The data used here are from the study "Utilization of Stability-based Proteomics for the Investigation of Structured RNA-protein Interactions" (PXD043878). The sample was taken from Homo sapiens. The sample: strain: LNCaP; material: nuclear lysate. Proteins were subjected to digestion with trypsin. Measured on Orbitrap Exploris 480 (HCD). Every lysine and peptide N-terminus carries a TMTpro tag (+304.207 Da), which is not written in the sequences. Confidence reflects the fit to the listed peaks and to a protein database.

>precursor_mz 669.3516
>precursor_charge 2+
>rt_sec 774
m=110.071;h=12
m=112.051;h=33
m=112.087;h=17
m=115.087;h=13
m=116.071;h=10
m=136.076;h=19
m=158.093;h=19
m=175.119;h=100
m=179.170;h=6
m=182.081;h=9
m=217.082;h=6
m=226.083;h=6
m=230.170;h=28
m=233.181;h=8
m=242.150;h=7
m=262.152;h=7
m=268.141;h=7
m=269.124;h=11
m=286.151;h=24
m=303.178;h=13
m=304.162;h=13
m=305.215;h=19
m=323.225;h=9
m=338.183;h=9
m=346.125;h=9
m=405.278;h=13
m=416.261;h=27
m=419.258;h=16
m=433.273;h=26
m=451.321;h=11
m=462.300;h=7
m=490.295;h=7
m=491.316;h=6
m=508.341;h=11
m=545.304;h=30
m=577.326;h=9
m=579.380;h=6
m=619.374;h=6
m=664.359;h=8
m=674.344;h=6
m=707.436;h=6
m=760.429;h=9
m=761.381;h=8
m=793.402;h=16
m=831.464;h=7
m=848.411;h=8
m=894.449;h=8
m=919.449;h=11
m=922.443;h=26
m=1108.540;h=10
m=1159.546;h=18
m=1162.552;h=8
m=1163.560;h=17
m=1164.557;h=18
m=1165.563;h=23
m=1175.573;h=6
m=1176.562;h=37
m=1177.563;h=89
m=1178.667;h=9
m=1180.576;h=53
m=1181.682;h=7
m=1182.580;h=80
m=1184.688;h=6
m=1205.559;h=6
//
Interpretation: NASSEEIQR
Posterior probability: 99%
Mods: only the fixed ones
Calculated monoisotopic mass: 1336.6907 Da
Precursor mass error: -1.6 ppm
Matched intensity: 36%
Backbone bonds with an ion: 8 of 8
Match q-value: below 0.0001
Protein: Nuclear RNA export factor 1 (NXF1, Q9UBU9)
Precursor neutral mass: 1336.689 Da
Order not shown by the fragments: none
Peak annotations: 175.12 = y1; 545.30 = y4; 416.26 = y3; 922.44 = b6; 286.15 = y2-NH3; 305.22 = intact tag; 158.09 = y1-NH3; 112.09 = imm(R-NH3); 419.26 = b1; 793.40 = b5; 303.18 = y2; 919.45 = y8; 577.33 = b3; 346.13 = int(SEE); 761.38 = y6; 894.45 = a6; 848.41 = y7; 664.36 = b4; 490.30 = b2; 462.30 = a2; 674.34 = y5